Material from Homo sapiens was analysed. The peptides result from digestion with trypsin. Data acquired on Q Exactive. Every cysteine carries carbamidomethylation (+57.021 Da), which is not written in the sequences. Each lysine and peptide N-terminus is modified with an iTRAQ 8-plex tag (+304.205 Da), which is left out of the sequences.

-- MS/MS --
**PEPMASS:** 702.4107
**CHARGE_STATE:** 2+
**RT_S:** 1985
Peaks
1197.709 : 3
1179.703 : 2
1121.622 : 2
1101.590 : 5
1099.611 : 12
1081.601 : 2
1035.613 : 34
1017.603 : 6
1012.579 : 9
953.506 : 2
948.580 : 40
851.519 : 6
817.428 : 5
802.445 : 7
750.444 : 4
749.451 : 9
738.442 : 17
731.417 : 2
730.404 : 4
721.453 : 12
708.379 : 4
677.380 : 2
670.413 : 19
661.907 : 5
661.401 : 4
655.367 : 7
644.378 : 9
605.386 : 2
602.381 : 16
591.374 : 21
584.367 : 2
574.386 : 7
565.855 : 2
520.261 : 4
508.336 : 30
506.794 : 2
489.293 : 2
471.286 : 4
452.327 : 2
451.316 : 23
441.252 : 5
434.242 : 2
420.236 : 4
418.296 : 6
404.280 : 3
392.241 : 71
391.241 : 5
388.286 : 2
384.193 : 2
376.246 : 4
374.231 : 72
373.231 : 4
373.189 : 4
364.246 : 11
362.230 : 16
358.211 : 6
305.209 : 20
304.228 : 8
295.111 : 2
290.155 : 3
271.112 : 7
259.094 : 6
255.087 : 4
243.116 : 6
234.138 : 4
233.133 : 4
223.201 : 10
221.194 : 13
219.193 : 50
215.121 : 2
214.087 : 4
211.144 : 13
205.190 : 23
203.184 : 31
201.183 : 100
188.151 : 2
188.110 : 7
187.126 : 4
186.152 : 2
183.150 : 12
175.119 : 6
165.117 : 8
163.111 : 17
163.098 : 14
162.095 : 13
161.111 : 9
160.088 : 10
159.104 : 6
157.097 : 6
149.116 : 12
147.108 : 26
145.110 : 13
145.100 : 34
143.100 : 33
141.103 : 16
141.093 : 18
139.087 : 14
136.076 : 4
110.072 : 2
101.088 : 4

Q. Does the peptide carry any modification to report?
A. Yes, list oxidation on M5.

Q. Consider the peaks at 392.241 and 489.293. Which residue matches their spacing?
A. It works out to 97.052, which fits proline (P) (residue mass 97.053).

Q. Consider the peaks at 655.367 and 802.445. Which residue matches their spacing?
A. The difference is 147.078, which corresponds to phenylalanine (F), residue mass 147.068.

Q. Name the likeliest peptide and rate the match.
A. SPLFM(+15.99)GK, probability 98%

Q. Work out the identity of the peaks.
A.
a1 364.246
b1 392.241
y1 451.316
b2-H2O 471.286
b2 489.293
y6^2+ 506.794
y2 508.336
a3 574.386
b3-H2O 584.367
y3-CH4SO 591.374
b3 602.381
y3 655.367
parent-CH4SO^2+ 670.413
a4 721.453
y4-CH4SO 738.442
b4 749.451
y4 802.445
y6-CH4SO 948.580
b6 953.506
y6 1012.579